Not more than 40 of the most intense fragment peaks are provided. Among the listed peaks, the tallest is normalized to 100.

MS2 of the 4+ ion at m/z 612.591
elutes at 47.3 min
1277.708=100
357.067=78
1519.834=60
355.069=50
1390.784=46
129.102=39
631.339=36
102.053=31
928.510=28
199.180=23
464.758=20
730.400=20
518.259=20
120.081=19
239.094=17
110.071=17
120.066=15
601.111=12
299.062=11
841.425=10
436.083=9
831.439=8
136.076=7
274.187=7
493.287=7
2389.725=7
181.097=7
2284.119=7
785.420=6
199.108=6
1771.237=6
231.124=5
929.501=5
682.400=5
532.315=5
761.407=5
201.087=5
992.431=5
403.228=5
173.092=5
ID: AGKHVPRAVFVDLEPTVIDEVR
Reliability: very high, 99%
Mods: none
Molecular formula: C110H179N31O32
Calculated monoisotopic mass: 2446.3332 Da
Cleavages seen: 11 of 21
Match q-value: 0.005
Measured neutral mass: 2446.335 Da
Order not fixed by the main ion series: A1-V5, R7-F10, V11-D12, P15-T16, V21-R22
Identified fragments:
- y2, 274.19
- y3, 403.23
- y4, 518.26
- y5, 631.34
- y6, 730.40
- y8, 928.51
- y8^2, 464.76
- y16^2, 929.50
- b5, 493.29
- b10^2, 532.32
- b12, 1277.71
- b13, 1390.78
- b14, 1519.83
- b3-H2O^2, 120.08
- PT-H2O internal, 181.10
- PT internal, 199.11
- immonium E, 102.05
- immonium H, 110.07

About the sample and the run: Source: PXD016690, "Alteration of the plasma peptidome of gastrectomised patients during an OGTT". The sample was taken from Homo sapiens. Sample conditions: material: blood plasma; extract: acetonitrile precipitation and HLB solid-phase extraction (peptides). The peptides were analyzed without enzymatic digestion. Which instrument? Q Exactive.